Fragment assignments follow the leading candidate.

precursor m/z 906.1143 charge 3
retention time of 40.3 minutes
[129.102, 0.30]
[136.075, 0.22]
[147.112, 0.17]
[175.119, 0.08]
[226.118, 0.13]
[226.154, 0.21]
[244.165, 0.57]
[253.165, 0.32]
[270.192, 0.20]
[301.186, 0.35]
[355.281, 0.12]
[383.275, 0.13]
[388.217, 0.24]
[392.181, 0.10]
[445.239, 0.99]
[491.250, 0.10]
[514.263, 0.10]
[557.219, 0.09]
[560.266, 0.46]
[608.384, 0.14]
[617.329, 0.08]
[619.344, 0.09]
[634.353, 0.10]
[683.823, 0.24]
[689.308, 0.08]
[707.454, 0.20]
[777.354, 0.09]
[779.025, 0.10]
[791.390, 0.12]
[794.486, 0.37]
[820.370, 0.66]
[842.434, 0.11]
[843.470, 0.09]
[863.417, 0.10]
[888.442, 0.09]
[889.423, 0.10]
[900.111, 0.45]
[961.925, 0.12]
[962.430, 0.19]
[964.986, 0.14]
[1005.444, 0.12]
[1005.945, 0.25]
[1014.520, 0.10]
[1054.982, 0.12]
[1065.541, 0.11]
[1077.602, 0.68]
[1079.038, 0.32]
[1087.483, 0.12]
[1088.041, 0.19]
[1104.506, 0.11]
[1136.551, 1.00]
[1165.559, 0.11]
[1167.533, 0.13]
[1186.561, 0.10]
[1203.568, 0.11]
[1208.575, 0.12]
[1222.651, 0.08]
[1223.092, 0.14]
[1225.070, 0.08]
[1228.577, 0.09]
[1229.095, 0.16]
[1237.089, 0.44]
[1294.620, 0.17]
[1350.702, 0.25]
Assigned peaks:
129.102	y_1-H2O
136.075	imm Y
147.112	y_1
226.118	PQ internal
226.154	y_2-H2O
244.165	y_2
253.165	b_2-NH3
270.192	b_2
301.186	y_3
355.281	a_3
383.275	b_3
388.217	y_4
392.181	EYV internal
445.239	y_5
557.219	PADSGE internal
560.266	y_6
608.384	b_5
683.823	y_12 2+
689.308	y_7
707.454	b_6
794.486	b_7
820.370	y_15 2+
900.111	precursor-H2O 3+
961.925	y_18 2+
962.430	y_18 2+ iso1
964.986	b_17 2+
1005.444	y_19 2+
1005.945	y_19 2+ iso1
1014.520	b_18 2+
1054.982	y_20 2+
1077.602	b_10
1079.038	b_19 2+
1087.483	y_10-NH3
1104.506	y_10
1136.551	b_20 2+
1167.533	y_22 2+
1203.568	y_11
1208.575	b_22 2+
1228.577	b_23-NH3 2+
1237.089	b_23 2+
1350.702	b_13
Match: LRLPQVSPADSGEYVC[Carbamidomethyl]RVEN[Deamidated]GSGPK
Estimated probability: 0.99
Modifications: carbamidomethylation on C16 and deamidation on N20; Calculated monoisotopic mass: 2715.3286 Da; Bonds covered: 17 of 24; Source protein: Basement membrane-specific heparan sulfate proteoglycan core protein (HSPG2, P98160); Location: 2102-2126; Species: Homo sapiens; Observed mass: 2715.321 Da; Order not shown by the fragments: L1-R2, P4-Q5, P8-D10, S11-E13, C16-R17

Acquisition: The sample analysed here came from Homo sapiens. The sample: clinical group: histologically normal; time: fetal; material: testis; extract: basic reversed-phase peptide fractionation; method: basic reversed-phase fractionation, LTQ Orbitrap Elite; fraction: 08. Digest: trypsin. Fragmentation by HCD.